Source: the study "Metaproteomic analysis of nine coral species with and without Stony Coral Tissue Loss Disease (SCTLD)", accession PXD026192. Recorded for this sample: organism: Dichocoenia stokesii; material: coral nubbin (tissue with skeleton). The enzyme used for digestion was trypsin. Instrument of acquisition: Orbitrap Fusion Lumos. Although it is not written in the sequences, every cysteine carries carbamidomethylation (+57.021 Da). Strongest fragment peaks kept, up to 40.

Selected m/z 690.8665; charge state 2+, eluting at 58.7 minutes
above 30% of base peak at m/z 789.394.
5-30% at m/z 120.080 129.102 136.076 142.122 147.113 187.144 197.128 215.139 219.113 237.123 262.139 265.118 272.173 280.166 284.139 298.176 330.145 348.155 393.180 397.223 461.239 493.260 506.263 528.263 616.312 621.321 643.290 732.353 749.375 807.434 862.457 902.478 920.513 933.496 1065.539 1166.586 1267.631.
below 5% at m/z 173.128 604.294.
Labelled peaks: 789.394 [y6] | 284.139 [int(PW)] | 397.223 [int(LPW)] | 187.144 [a2] | 902.478 [y7] | 506.263 [y4] | 215.139 [b2] | 298.176 [b3-H2O] | 643.290 [int(PWIMD)] | 393.180 [y3] | 1166.586 [y9] | 237.123 [int(TY-CO)] | 265.118 [int(TY)] | 197.128 [b2-H2O] | 136.076 [Y immonium] | 1065.539 [y8] | 147.113 [y1] | 461.239 [b4-H2O] | 262.139 [y2] | 129.102 [y1-H2O] | 528.263 [int(PWIM)] | 1267.631 [y10]
Potential peptides: {"ITTYLPWIMDK": "very strong"}
Modified residues: none
Elemental formula: C66H101N13O17S
Error: +1.8 ppm
Bond coverage: 9 of 10
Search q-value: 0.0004
Neutral mass: 1379.718 Da
Residues the ladder does not order: P6-W7